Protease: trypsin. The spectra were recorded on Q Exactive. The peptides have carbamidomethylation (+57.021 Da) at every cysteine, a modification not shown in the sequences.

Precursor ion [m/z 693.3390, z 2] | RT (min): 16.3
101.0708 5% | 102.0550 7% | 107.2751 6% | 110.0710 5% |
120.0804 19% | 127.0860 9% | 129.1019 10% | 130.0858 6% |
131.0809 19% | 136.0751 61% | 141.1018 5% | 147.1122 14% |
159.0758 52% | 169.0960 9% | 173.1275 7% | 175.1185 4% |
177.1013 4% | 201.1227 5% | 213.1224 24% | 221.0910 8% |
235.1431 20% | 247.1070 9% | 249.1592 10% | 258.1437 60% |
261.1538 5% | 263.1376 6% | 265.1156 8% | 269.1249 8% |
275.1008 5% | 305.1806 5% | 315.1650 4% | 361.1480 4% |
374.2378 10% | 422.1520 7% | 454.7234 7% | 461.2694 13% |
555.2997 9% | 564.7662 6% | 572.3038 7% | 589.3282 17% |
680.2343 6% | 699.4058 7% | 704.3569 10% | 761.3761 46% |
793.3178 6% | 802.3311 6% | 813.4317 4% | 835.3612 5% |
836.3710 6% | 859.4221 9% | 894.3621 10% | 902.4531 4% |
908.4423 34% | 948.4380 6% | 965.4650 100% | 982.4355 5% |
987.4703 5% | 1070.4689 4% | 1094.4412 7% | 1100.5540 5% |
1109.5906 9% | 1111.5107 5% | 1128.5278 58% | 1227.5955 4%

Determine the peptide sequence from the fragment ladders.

The neutral mass calculated from the precursor m/z 693.3390 and charge 2+ is 1384.663 Da.

The y ladder begins at 19.018 (water plus a proton) and is read from the C-terminus:
y1 147.1122: +128.0944 = K
y3 374.2378: +227.1256 = a gap (could be A + R, or L/I + N, or Q + V, in either order)
y4 461.2694: +87.0316 = S
y5 589.3282: +128.0588 = Q
y6 704.3569: +115.0287 = D
y7 761.3761: +57.0192 = G
y8 908.4423: +147.0662 = F
y9 965.4650: +57.0227 = G
y10 1128.5278: +163.0628 = Y
y11 1227.5955: +99.0677 = V
Difference between MH+ and the last y ion: 158.08 = a gap (could be A + S, or G + T, in either order)

b-ion series, N-terminus onward, starting at 1.007 (a proton):
b2 159.0758: +158.0685 = a gap (could be A + S, or G + T, in either order)
b3 258.1437: +99.0679 = V

Partial sequence: <158.0685>VYGFGDQS<227.1256>K.

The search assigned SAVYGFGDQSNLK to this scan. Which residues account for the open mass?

158.0685 Da is SA, whose residues add up to 158.069.
227.1256 Da is NL, whose residues add up to 227.127.
Peptide mass: 1384.662 Da (calculated).

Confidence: very strong
Matched peaks: 101.0708 = immonium Q, 120.0804 = immonium F, 129.1019 = y1-H2O, 130.0858 = y1-NH3, 131.0809 = a2, 136.0751 = immonium Y, 147.1122 = y1, 159.0758 = b2, 221.0910 = int. YG, 235.1431 = int. VY-CO, 258.1437 = b3, 263.1376 = int. VY, 315.1650 = int. SNL, 374.2378 = y3, 454.7234 = y8^2, 461.2694 = y4, 564.7662 = y10^2, 572.3038 = y5-NH3, 589.3282 = y5, 704.3569 = y6, 761.3761 = y7, 908.4423 = y8, 948.4380 = y9-NH3, 965.4650 = y9, 1111.5107 = y10-NH3, 1128.5278 = y10, 1227.5955 = y11